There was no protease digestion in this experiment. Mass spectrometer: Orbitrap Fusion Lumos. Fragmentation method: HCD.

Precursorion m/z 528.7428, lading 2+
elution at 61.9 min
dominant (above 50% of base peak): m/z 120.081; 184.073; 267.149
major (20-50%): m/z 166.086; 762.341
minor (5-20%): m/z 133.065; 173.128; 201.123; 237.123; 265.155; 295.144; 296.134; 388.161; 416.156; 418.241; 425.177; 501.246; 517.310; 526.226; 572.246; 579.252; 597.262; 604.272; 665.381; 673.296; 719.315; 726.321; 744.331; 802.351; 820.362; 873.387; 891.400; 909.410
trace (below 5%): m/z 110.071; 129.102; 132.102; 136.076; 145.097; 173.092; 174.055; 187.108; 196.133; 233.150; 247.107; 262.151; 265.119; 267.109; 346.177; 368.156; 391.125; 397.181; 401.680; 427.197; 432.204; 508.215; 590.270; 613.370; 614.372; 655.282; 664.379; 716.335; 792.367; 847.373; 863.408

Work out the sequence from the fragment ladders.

For the precursor at m/z 528.7428 in charge state 2+, the neutral mass is 1055.471 Da.

From a start of water plus a proton (19.018), the y ions read from the C-terminal end:
y1 166.086: +147.068 = F
y2 237.123: +71.037 = A
y 604.272: +367.149 = an open gap
y 762.341: +158.069 = a gap (could be A + S, or G + T, in either order)
y 909.410: +147.069 = F
From the last y ion to the whole peptide (MH+): 147.07 = F

b ions, from the N-terminus, starting at a proton (1.007):
b2 295.144: +294.137 = a mass that would fit F + F
b 590.270: +295.126 = an open gap
b 719.315: +129.045 = E
b 820.362: +101.047 = T
b 891.400: +71.038 = A
What remains between the final b ion and the whole peptide (MH+, less water)? 147.07 = F

Between the cleavages of b 590.270 and y 604.272, by the precursor mass: 137.06 = H

Combined: FF[gap 158.069]HETAF. These steps give only the mass of each gap.

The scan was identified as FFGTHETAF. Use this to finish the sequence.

The gap of 158.069 is GT, calculated 158.069.
Calculated mass 1055.471 Da; observed 1055.471 Da.

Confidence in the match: 99%
Assigned peaks: imm(F) at 120.081 | a2 at 267.149 | y1 at 166.086 | y7 at 762.341 | y7-H2O at 744.331 | y8 at 909.410 | b8 at 891.400 | internal-GTHE at 425.177 | b7 at 820.362 | y2 at 237.123 | b8-H2O at 873.387 | b2 at 295.144 | y5 at 604.272 | b6 at 719.315 | internal-GTH at 296.134 | b7-H2O at 802.351 | internal-TA-CO at 145.097 | imm(H) at 110.071 | a8 at 863.408 | internal-TA at 173.092 | internal-HE at 267.109 | b5 at 590.270 | a7 at 792.367 | b7-H2O++ at 401.680 | internal-THE at 368.156